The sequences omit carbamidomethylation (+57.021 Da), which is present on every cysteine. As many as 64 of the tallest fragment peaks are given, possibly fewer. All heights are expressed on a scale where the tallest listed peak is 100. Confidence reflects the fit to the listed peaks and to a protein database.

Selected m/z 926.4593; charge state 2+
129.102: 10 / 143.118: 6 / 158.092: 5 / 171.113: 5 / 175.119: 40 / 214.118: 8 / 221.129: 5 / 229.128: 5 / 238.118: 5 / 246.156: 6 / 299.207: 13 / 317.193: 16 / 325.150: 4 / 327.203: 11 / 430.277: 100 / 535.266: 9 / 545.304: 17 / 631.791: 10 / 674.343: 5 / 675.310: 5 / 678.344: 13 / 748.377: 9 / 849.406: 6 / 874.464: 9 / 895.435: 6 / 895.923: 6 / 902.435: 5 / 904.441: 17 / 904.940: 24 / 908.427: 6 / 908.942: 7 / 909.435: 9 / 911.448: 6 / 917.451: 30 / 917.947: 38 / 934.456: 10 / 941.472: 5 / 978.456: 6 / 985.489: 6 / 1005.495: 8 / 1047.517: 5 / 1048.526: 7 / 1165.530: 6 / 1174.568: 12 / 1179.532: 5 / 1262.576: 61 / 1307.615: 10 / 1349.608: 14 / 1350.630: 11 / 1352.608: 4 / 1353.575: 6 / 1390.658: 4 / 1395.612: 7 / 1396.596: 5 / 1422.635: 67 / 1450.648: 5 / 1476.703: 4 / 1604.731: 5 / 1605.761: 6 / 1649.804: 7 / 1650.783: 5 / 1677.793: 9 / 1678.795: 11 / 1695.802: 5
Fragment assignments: 129.102 is a2, 143.118 is int(GI-CO), 158.092 is y1-NH3, 171.113 is int(GI), 175.119 is y1, 214.118 is b3, 229.128 is y2-NH3, 246.156 is y2, 299.207 is a4, 317.193 is y3, 327.203 is b4, 430.277 is y4, 545.304 is y5, 674.343 is y6, 678.344 is b7, 849.406 is b9, 874.464 is y8, 917.451 is precursor-H2O++, 917.947 is precursor-NH3++, 978.456 is b10, 985.489 is y9-H2O, 1174.568 is y11, 1307.615 is b13, 1422.635 is b14, 1649.804 is a17, 1677.793 is b17, 1678.795 is y16-NH3, 1695.802 is y16
Peptide: GVGIISEGNETVEDIAAR, carrying a sodium ion in place of a proton (+21.982 Da) at an undetermined site (90%)
Measured neutral mass: 1850.904 Da

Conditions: Biological source: Mus musculus. Experimental condition: material: whole brain; genotype: microglia-specific Grb2 knockout (Cx3cr1-Cre Grb2 fl/fl); health: hydrocephalus. Proteins were digested with trypsin. Data were collected with HCD fragmentation on Q Exactive Plus.